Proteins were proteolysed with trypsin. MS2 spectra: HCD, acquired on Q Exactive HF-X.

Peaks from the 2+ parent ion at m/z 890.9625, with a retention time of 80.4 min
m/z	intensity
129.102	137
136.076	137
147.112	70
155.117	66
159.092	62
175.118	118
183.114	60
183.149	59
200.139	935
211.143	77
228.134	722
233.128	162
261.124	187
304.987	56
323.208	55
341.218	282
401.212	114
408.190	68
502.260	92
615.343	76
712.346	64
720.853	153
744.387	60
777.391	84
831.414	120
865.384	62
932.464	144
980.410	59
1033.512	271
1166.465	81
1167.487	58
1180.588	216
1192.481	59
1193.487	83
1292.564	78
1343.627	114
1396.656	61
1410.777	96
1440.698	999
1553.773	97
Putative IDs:
1. NILPYFTTSEITPER - 99%
Modifications: none
Molecular formula: C81H125N19O26
Calculated monoisotopic mass: 1779.9043 Da
Precursor mass error: +3.4 ppm
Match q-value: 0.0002
Measured neutral mass: 1779.910 Da
Residues the ladder does not order: N1-I2, P13-E14
Fragment matches:
* 175.118 = y_1+
* 401.212 = y_3+
* 502.260 = y_4+
* 615.343 = y_5+
* 744.387 = y_6+
* 831.414 = y_7+
* 932.464 = y_8+
* 1033.512 = y_9+
* 1180.588 = y_10+
* 1343.627 = y_11+
* 1440.698 = y_12+
* 720.853 = y_12++
* 1553.773 = y_13+
* 777.391 = y_13++
* 228.134 = b_2+
* 341.218 = b_3+
* 712.346 = y_12-NH3++
* 323.208 = b_3-H2O+
* 200.139 = a_2+
* 183.149 = int LP-CO
* 211.143 = int LP
* 233.128 = int PY-CO
* 261.124 = int PY
* 408.190 = int PYF
* 136.076 = Imm-Y